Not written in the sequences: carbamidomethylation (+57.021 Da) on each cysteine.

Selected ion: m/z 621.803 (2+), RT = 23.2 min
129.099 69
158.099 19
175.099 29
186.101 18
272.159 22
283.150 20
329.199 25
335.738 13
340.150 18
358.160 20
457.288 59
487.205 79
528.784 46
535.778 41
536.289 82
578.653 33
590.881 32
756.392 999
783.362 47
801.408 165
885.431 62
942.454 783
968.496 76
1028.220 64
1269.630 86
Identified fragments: 457.288: y4; 756.392: y7; 885.431: y8; 942.454: y9; 535.778: y10^2; 487.205: b5
Ranking:
- GDKGEP[Oxidation]GEKGPR, 0.70
Neutral mass: 1241.591 Da

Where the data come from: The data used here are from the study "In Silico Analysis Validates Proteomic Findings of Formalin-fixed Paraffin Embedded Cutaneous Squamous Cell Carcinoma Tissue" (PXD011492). The sample was prepared from Homo sapiens. Digest: trypsin. Which instrument? LTQ Orbitrap.